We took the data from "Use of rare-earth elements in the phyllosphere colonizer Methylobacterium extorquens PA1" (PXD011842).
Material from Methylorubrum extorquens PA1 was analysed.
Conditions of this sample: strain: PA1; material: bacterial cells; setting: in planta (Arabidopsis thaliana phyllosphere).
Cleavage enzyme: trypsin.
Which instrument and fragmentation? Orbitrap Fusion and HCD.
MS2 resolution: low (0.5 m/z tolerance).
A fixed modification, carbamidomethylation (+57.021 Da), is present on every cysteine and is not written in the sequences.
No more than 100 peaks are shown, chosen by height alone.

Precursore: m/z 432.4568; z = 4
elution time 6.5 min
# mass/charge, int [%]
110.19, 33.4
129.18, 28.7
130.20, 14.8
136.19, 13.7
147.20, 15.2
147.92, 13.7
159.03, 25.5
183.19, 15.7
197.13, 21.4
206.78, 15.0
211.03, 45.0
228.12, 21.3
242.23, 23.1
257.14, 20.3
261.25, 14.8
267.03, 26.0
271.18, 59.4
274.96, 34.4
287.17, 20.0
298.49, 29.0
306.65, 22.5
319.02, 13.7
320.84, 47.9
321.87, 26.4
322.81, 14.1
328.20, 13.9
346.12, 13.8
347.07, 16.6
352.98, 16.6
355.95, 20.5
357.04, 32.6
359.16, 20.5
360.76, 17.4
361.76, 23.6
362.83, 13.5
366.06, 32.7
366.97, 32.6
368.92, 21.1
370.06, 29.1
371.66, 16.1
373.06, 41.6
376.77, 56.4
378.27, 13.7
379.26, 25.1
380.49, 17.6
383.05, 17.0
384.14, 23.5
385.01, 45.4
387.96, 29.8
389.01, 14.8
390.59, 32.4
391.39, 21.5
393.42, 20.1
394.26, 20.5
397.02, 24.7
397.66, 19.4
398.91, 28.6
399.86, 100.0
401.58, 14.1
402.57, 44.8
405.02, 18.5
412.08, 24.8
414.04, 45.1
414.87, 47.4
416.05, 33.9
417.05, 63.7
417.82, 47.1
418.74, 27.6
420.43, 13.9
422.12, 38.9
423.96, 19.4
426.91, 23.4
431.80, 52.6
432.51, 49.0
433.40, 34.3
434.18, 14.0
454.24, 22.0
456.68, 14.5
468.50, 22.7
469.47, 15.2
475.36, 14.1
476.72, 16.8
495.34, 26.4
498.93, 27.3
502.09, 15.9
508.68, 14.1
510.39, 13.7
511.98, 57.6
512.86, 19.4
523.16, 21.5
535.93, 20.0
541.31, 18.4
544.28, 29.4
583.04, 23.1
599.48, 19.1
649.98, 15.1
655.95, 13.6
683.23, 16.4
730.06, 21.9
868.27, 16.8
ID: HHHEVASAQHELGM[Oxidation]K
Certainty: high, 99%
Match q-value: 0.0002
Organism: Methylorubrum extorquens
Residues the ladder does not order: A8-E11, L12-M14
Peak labels:
y1 +K: 147.20
y9++: 508.68
y10++ +A: 544.28
b2 +HH: 274.96
b3 +H: 412.08
b3++: 206.78
b4 +E: 541.31
b4++: 271.18
b5++ +V: 320.84
b7++ +AS: 399.86
b11+++: 422.12
b2-H2O: 257.14
H immonium: 110.19